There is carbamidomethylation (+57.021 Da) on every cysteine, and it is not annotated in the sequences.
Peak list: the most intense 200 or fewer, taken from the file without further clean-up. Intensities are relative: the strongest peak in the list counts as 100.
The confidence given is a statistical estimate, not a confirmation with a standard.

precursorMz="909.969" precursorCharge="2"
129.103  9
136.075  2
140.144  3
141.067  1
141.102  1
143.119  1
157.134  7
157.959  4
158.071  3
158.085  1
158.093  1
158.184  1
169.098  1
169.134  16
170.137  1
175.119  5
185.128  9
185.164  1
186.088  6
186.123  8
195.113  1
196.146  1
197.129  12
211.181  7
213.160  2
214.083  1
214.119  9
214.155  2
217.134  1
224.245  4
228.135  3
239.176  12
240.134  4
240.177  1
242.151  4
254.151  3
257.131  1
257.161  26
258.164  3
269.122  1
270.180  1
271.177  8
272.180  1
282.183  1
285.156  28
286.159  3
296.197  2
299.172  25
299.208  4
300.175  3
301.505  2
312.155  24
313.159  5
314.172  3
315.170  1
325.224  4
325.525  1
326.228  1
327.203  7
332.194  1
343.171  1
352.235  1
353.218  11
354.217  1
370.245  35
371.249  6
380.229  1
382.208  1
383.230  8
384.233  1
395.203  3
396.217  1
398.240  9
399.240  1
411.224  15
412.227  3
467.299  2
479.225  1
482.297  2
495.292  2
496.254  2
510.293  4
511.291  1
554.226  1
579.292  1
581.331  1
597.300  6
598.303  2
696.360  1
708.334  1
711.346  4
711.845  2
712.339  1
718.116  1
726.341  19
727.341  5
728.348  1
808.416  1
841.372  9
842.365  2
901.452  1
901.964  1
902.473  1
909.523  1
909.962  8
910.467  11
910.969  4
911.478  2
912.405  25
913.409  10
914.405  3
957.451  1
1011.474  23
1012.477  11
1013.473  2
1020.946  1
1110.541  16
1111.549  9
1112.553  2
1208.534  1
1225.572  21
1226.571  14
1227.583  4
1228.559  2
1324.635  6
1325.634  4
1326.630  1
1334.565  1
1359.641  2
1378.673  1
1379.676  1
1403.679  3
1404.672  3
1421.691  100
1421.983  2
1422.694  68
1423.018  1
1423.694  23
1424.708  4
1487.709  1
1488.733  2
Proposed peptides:
  LAGGVPVDVVADETTGYR [0.99]
PTMs: none | Calculated monoisotopic mass: 1817.9159 Da | Intensity explained: 81% | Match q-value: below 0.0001
Peak labels: Imm-Y at 136.08 | a_2 at 157.13 | y_1-NH3 at 158.09 | internal VP-CO at 169.13 | internal VP-CO M+1 at 170.14 | y_1 at 175.12 | b_2 at 185.13 | internal AGG at 186.09 | internal VP at 197.13 | internal GGV at 214.12 | a_3 at 214.16 | b_3 at 242.15 | internal GVP at 254.15 | internal VVA at 270.18 | a_4 at 271.18 | a_4 M+1 at 272.18 | internal AGGV at 285.16 | internal AGGV M+1 at 286.16 | internal VPV at 296.20 | b_4 at 299.17 | b_4 M+1 at 300.18 | internal PVD at 312.16 | internal PVD M+1 at 313.16 | internal VDV at 314.17 | internal GVPV at 353.22 | a_5 at 370.25 | a_5 M+1 at 371.25 | b_5-H2O at 380.23 | y_3 at 395.20 | b_5 at 398.24 | b_5 M+1 at 399.24 | internal VPVD at 411.22 | internal VPVD M+1 at 412.23 | a_6 at 467.30 | y_4-NH3 at 479.23 | b_6 at 495.29 | y_4 at 496.25 | internal PVDVV at 510.29 | y_5-H2O at 579.29 | internal PVDVVA at 581.33 | y_5 at 597.30 | y_5 M+1 at 598.30 | y_6-H2O at 708.33 | y_13(2+) at 711.35 | y_13(2+) M+1 at 711.85 | y_6 at 726.34 | y_6 M+1 at 727.34 | y_6 M+2 at 728.35 | y_7 at 841.37 | precursor-NH3(2+) at 901.45 | precursor(2+) at 909.96 | precursor(2+) M+1 at 910.47 | precursor(2+) M+2 at 910.97 | precursor(2+) M+3 at 911.48 | y_8 at 912.41 | y_8 M+1 at 913.41 | y_8 M+2 at 914.41 | y_9 at 1011.47 | y_9 M+1 at 1012.48 | y_9 M+2 at 1013.47 | y_10 at 1110.54 | y_10 M+1 at 1111.55 | y_10 M+2 at 1112.55 | y_11-NH3 at 1208.53 | y_11 at 1225.57 | y_11 M+1 at 1226.57 | y_11 M+2 at 1227.58 | y_12 at 1324.64 | y_12 M+1 at 1325.63 | y_12 M+2 at 1326.63 | y_13-H2O at 1403.68 | y_13-H2O M+1 at 1404.67 | y_13 at 1421.69 | y_13 M+1 at 1422.69 | y_13 M+2 at 1423.69 | y_13 M+3 at 1424.71

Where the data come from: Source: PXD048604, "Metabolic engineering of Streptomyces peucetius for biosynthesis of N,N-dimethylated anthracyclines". Material from Streptomyces peucetius subsp. caesius was analysed. Protease used: trypsin. Measured on Q Exactive HF (HCD).